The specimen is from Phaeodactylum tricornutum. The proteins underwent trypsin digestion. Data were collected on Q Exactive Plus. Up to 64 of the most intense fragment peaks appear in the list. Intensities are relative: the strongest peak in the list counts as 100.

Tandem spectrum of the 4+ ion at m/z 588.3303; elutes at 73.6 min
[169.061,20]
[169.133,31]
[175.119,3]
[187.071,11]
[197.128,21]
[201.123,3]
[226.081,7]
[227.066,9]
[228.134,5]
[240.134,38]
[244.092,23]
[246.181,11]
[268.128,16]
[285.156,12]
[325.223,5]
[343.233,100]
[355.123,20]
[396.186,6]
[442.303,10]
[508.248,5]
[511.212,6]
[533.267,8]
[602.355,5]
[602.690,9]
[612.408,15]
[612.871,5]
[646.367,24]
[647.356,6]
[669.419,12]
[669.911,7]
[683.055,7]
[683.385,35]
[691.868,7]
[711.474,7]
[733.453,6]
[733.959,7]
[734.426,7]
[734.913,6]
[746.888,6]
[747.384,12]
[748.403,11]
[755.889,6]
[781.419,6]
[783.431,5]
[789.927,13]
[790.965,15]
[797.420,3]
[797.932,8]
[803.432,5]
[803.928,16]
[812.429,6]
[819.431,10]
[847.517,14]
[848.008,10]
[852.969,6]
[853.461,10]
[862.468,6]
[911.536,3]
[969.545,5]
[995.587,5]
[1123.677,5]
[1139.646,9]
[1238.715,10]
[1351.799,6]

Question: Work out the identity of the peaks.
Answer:
- y2 +VK, 246.181
- y3 +P, 343.233
- y4 +V, 442.303
- y6 +GL, 612.408
- y7 +V, 711.474
- y11++, 612.871
- y12++ +L, 669.419
- y13++ +K, 733.453
- y14++ +D, 790.965
- y15++ +L, 847.517
- y16++ +Q, 911.536
- y17+++ +D, 646.367
- b2 +EG, 187.071
- y3-H2O, 325.223
- b2-H2O, 169.061
- b3-H2O, 268.128
- b4-H2O, 396.186
- b5-H2O, 511.212
- internal-GVQ, 285.156
- y13++ isotope, 733.959

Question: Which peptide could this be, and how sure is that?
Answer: EGVQDQLDKLDRELVGLVPVK
How sure: 99%
Could also be: none found